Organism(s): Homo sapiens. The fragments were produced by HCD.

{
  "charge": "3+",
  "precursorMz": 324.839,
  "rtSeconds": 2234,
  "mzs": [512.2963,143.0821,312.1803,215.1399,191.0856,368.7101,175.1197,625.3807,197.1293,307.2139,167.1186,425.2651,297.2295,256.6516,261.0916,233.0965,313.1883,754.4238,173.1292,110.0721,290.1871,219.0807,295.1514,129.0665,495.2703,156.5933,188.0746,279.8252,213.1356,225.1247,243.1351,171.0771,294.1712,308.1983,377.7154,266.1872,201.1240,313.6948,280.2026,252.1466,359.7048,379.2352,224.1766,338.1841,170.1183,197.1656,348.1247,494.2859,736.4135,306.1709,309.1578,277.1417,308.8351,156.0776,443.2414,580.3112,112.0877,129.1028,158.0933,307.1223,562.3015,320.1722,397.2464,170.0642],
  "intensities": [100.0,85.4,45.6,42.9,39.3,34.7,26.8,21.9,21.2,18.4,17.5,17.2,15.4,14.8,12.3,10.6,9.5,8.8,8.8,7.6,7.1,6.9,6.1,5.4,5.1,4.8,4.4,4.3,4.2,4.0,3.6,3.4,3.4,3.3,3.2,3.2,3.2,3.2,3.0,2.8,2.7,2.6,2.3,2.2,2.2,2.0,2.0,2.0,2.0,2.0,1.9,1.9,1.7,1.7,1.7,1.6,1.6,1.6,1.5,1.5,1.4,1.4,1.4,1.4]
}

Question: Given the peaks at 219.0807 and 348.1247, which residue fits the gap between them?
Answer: Between the peaks lies a gap of 129.0440, matching glutamate (E), for which the residue mass is 129.0426.

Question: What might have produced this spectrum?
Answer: SMEISIHR (prob. 0.99)

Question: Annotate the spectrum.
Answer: 175.12 (y1) | 312.18 (y2) | 156.59 (y2²⁺) | 425.27 (y3) | 213.14 (y3²⁺) | 512.30 (y4) | 256.65 (y4²⁺) | 625.38 (y5) | 754.42 (y6) | 377.72 (y6²⁺) | 252.15 (y6³⁺) | 219.08 (b2) | 348.12 (b3) | 158.09 (y1-NH3) | 294.17 (y2-H2O) | 295.15 (y2-NH3) | 494.29 (y4-H2O) | 495.27 (y4-NH3) | 736.41 (y6-H2O) | 368.71 (y6-H2O²⁺) | 191.09 (a2) | 173.13 (internal-IS-CO) | 201.12 (internal-IS) | 215.14 (internal-EI-CO) | 225.12 (internal-EI-H2O) | 233.10 (internal-ME-CO) | 243.14 (internal-EI) | 261.09 (internal-ME) | 320.17 (internal-SIH-H2O) | 338.18 (internal-SIH) | 110.07 (immonium H) | 112.09 (immonium R-NH3)